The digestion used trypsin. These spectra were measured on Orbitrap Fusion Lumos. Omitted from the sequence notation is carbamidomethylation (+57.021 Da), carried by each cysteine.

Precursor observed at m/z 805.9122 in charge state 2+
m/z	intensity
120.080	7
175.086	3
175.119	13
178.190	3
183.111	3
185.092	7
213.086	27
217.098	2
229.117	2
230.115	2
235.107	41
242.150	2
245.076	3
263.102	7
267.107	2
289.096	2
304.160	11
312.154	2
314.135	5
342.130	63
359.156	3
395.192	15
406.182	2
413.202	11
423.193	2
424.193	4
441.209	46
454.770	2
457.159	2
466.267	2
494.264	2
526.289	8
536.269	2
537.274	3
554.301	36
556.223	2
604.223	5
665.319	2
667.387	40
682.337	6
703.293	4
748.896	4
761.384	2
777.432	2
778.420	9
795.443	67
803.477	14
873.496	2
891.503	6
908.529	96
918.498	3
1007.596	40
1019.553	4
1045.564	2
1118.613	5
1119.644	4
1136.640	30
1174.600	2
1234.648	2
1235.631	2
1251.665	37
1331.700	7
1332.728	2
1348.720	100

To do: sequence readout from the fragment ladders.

Given a precursor m/z of 805.9122 and a charge of 2+, the neutral mass equals 1609.810 Da.

In the y series, reading runs from the C-terminus and begins at water plus a proton (19.018):
y1 175.119: +156.101 = R
y2 304.160: +129.041 = E
y4 554.301: +250.141 = possibly H + L/I (order not shown)
y5 667.387: +113.086 = L/I
y6 795.443: +128.056 = Q
y7 908.529: +113.086 = L/I
y8 1007.596: +99.067 = V
y9 1136.640: +129.044 = E
y10 1251.665: +115.025 = D
y11 1348.720: +97.055 = P
Gap between the last y ion and the whole peptide (MH+): 262.10 = possibly D + F, or M + M (order not shown)

Reading from the N-terminal end, the b series starts at a proton (1.007):
b2 263.102: +262.095 = possibly D + F, or M + M (order not shown)
b? 604.223: +341.121 = a stretch that the mass alone does not identify
b? 703.293: +99.070 = V

Sequence with mass gaps: <gap 262.095>PDEVLQL<gap 250.141>ER. Read L as L or I.

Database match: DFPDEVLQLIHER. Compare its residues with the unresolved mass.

DF accounts for the 262.095 gap (calc. 262.095).
IH accounts for the 250.141 gap (calc. 250.143).
Its calculated mass is 1609.810 Da, and the precursor gives 1609.810.

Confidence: 99%
Assigned peaks:
- 1348.72: y11
- 908.53: y7
- 795.44: y6
- 342.13: int. PDE
- 235.11: a2
- 1007.60: y8
- 667.39: y5
- 1251.67: y10
- 554.30: y4
- 1136.64: y9
- 213.09: int. PD
- 175.12: y1
- 304.16: y2
- 778.42: y6-NH3
- 185.09: int. PD-CO
- 1331.70: y11-NH3
- 120.08: F immonium
- 263.10: b2
- 891.50: y7-NH3
- 682.34: int. PDEVLQ
- 604.22: b5
- 703.29: b6
- 424.19: y3-NH3
- 245.08: int. DE
- 537.27: y4-NH3
- 229.12: int. EV
- 242.15: int. LQ
- 454.77: y7²⁺
- 1234.65: y10-NH3
- 267.11: int. HE
- 777.43: y6-H2O